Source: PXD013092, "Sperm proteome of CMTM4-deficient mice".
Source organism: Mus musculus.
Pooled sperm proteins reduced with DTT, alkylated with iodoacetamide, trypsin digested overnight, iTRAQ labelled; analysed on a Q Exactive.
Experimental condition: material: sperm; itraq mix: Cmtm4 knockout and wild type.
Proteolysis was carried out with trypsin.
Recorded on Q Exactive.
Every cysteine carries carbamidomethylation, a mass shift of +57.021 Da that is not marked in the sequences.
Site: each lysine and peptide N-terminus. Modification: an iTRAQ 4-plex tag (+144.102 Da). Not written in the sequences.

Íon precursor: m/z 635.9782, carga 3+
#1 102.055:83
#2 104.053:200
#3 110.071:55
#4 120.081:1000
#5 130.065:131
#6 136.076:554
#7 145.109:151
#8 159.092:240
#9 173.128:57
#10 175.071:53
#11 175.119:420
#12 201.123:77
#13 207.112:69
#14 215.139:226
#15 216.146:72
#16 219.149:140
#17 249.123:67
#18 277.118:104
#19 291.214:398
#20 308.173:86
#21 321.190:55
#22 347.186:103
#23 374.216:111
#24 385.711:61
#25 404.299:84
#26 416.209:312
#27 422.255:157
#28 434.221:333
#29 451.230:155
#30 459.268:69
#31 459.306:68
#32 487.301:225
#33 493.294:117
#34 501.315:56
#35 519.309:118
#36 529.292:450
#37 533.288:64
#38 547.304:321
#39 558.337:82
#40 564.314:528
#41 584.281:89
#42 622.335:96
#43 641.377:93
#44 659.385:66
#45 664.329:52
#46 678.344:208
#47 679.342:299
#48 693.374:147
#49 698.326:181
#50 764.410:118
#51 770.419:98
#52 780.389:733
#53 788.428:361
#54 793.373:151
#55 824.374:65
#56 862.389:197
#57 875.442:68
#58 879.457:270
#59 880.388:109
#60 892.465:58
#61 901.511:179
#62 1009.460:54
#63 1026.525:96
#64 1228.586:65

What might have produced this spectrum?
* AMSIMN[Deamidated]SFVTDIFER, high, 99%

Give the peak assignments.
102.06 imm E, 104.05 imm M, 120.08 imm F, 145.11 tag ion, 173.13 internal SI-CO, 175.12 y1, 201.12 internal SI, 216.15 b1, 249.12 internal FE-CO, 277.12 internal FE, 347.19 b2, 416.21 b3-H2O, 434.22 b3, 451.23 y3, 519.31 a4, 529.29 b4-H2O, 547.30 b4, 564.31 y4, 678.34 b5, 679.34 y5, 780.39 y6, 793.37 b6, 862.39 b7-H2O, 879.46 y7, 1009.46 b8-H2O, 1026.53 y8, 1228.59 y10

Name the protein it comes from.
Histone H2B type 1-A (H2bc1, P70696), residues 60 to 74.

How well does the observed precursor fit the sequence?
The error is -0.3 ppm relative to the theoretical m/z of 635.9784.